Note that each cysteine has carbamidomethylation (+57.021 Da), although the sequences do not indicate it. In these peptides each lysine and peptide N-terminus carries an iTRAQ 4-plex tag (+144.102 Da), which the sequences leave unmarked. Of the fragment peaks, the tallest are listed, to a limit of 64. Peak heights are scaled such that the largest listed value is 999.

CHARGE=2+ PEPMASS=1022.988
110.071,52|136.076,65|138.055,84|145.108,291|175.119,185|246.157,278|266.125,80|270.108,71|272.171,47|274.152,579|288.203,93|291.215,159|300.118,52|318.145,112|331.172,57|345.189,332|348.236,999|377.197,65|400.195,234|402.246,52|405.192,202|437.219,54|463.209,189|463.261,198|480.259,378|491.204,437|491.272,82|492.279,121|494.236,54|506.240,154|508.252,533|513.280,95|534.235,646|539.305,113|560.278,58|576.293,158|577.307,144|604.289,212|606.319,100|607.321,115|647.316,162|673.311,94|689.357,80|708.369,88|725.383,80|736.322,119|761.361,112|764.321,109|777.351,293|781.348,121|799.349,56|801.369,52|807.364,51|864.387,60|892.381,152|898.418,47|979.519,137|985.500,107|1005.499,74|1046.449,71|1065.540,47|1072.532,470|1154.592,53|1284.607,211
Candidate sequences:
* EMELNPDSPYWHQVR - confident, 99%
PTMs: only the fixed ones | Molecular formula: C88[13C]3H133N24[15N]O27S | Calculated monoisotopic mass: 2043.9594 Da | Backbone bonds with an ion: 11 of 14 | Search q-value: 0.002 | Protein: Putative phospholipase B-like 2 (Plbd2, Q3TCN2) | Order not shown by the fragments: P6-D7, P9-Y10, Q13-V14
Fragment ions: 110.071 = Imm-H, 136.076 = Imm-Y, 145.108 = tag ion, 175.119 = y1, 246.157 = a1, 274.152 = b1, 300.118 = internal-PDS, 377.197 = a2, 402.246 = y3, 405.192 = b2, 506.240 = a3, 534.235 = b3, 539.305 = y4, 647.316 = b4, 725.383 = y5, 761.361 = b5, 985.500 = y7, 1072.532 = y8, 1284.607 = y10

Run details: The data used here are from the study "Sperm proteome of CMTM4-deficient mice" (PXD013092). Organism of origin: Mus musculus. Conditions of this sample: material: sperm; itraq mix: Cmtm4 knockout and wild type. Protein cleavage by trypsin. What were the spectra measured on? Q Exactive.